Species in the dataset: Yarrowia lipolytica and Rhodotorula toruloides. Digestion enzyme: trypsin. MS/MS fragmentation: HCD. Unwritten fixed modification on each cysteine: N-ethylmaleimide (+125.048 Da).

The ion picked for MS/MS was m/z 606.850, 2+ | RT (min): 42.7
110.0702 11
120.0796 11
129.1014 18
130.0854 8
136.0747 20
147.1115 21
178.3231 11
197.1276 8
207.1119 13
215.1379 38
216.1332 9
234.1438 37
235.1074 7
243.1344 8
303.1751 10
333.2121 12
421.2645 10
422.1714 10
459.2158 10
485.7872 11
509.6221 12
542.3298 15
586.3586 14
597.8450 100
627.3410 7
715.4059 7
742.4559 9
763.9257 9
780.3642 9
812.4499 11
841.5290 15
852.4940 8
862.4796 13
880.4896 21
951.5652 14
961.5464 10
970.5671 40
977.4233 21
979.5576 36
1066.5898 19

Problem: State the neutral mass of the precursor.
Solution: Multiplying (m/z − 1.00728) by 2 gives a neutral mass of 1211.685 Da.

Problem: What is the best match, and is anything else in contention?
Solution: EIEVRPGVVSK
Match probability: 0.99

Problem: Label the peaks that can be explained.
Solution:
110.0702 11 ?
120.0796 11 ?
129.1014 18 y1-18
130.0854 8 y1-17
136.0747 20 ?
147.1115 21 y1
178.3231 11 ?
197.1276 8 ?
207.1119 13 ?
215.1379 38 a2
216.1332 9 y2-18
234.1438 37 y2
235.1074 7 ?
243.1344 8 b2
303.1751 10 ?
333.2121 12 y3
421.2645 10 y8(2+)
422.1714 10 ?
459.2158 10 ?
485.7872 11 y9(2+)
509.6221 12 ?
542.3298 15 y10(2+)
586.3586 14 y6
597.8450 100 precursor-18(2+)
627.3410 7 b5
715.4059 7 ?
742.4559 9 y7
763.9257 9 ?
780.3642 9 ?
812.4499 11 ?
841.5290 15 y8
852.4940 8 a8
862.4796 13 b8-18
880.4896 21 b8
951.5652 14 a9
961.5464 10 b9-18
970.5671 40 y9
977.4233 21 ?
979.5576 36 b9
1066.5898 19 b10